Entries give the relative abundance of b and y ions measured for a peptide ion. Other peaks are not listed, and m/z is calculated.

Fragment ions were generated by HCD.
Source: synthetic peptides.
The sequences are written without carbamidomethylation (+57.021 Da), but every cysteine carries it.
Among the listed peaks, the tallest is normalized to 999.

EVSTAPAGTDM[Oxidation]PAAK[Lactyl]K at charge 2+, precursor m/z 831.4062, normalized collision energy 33
1174.577, 999 y11 | 586.356, 426 y5 | 587.792, 349 y11^2 | 1006.487, 240 y9 | 229.118, 231 b2 | 347.229, 161 y2 | 733.391, 156 y6 | 147.113, 120 y1 | 418.266, 104 y3 | 1077.525, 100 y10 |
1245.614, 89 y12 | 848.418, 70 y7 | 949.466, 56 y8 | 623.311, 54 y12^2 | 1433.694, 49 y14 | 316.150, 36 b3 | 488.235, 34 b5 | 1346.662, 30 y13 | 417.198, 30 b4

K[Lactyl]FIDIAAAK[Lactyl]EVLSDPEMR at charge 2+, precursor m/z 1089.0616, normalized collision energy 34
532.255, 999 y4 | 175.119, 936 y1 | 1275.625, 432 y10 | 1488.736, 378 y13 | 1075.509, 355 y9 | 348.192, 304 b2 | 306.159, 287 y2 | 461.276, 239 b3 | 1417.699, 232 y12 | 576.303, 184 b4 |
734.314, 109 y6 | 1716.847, 97 y15 | 946.466, 93 y8 | 847.398, 76 y7

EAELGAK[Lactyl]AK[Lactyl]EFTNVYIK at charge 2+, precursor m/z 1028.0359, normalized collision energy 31
1284.683, 999 y10 | 571.272, 799 b6 | 330.130, 779 b3 | 423.260, 735 y3 | 1213.646, 673 y9 | 147.113, 624 y1 | 1013.530, 558 y8 | 201.087, 466 b2 | 737.419, 389 y6 | 842.425, 378 b8 |
884.488, 332 y7 | 636.372, 321 y5 | 260.197, 285 y2 | 1612.858, 271 y13 | 742.903, 246 y11^2 | 1484.800, 181 y11 | 500.235, 174 b5 | 771.388, 172 b7 | 1419.700, 160 b12 | 443.214, 118 b4 |
1171.584, 113 b10 | 1555.837, 92 y12 | 863.475, 67 y14^2 | 1042.542, 53 b9 | 607.327, 48 y9^2 | 659.830, 31 b11^2 | 778.422, 12 y12^2

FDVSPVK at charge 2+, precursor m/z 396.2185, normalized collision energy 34
147.113, 999 y1 | 343.234, 595 y3 | 430.266, 356 y4 | 529.334, 215 y5 | 263.103, 177 b2 | 644.361, 174 y6 | 246.181, 166 y2

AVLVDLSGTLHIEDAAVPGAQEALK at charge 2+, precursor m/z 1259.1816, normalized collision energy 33
813.446, 999 y8 | 284.197, 296 b3 | 260.197, 273 y2 | 147.113, 255 y1 | 1704.917, 195 b17 | 171.113, 190 b2 | 1106.620, 175 b11 | 1054.589, 120 y11 | 1605.848, 115 b16 | 460.277, 112 y4